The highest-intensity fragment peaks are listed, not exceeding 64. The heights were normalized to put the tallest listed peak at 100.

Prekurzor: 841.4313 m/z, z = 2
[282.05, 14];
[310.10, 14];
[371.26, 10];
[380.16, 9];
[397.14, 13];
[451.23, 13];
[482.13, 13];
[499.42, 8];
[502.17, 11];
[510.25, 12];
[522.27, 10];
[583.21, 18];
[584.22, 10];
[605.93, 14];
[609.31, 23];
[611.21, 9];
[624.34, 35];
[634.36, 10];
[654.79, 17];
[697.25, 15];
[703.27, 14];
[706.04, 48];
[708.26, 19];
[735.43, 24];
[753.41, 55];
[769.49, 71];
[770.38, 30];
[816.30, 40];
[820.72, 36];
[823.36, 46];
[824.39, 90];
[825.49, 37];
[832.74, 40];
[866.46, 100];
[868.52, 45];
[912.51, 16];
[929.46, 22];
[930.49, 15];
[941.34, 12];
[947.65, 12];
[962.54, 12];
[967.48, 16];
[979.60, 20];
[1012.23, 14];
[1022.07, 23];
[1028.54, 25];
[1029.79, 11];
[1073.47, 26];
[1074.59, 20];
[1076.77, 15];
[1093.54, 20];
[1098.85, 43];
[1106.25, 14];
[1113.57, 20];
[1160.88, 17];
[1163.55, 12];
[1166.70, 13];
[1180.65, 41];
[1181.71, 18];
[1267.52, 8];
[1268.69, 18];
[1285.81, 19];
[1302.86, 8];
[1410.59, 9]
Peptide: IAADMSNIIENLDTR[+6.0201]
Confidence: confident
Other possibilities: n/a
Calculated monoisotopic mass: 1680.8448 Da | Precursor error: +1.9 ppm | Matched intensity: 37% | Bonds covered: 10 of 14 | Protein: Phospholipase D1 (PLD1, Q13393) | Protein positions: 17-31
Fragment matches: [(282.05, "y2 +TR[+6.0201]"), (397.14, "y3 +D"), (510.25, "y4 +L"), (624.34, "y5 +N"), (753.41, "y6 +E"), (866.46, "y7 +I"), (979.60, "y8 +I"), (1093.54, "y9 +N"), (1180.65, "y10 +S"), (371.26, "b4"), (502.17, "b5 +M"), (703.27, "b7 +SN"), (816.30, "b8 +I"), (929.46, "b9 +I"), (380.16, "y3-NH3"), (962.54, "y8-NH3"), (1163.55, "y10-NH3"), (912.51, "b9-NH3"), (1268.69, "b12-NH3"), (832.74, "p-H2O(2+)"), (930.49, "b9 M+1"), (1181.71, "y10 M+1")]

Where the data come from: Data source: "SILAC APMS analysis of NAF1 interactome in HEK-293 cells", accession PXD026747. Source organism: Homo sapiens. Affinity purification of GFP-tagged H/ACA RNP proteins (NAF1, NHP2, GAR1) from inducible HEK293 cells with SILAC labelling against control cells without the tagged protein. The aim is to map the interactome and the assembly intermediates of box H/ACA RNPs. The sample: strain: Flp-In T-REx 293; material: cells; time: 3 h induction. Digestion was done with trypsin. The data come from LTQ Orbitrap Elite. The fragment scans are low resolution (about ±0.5 m/z).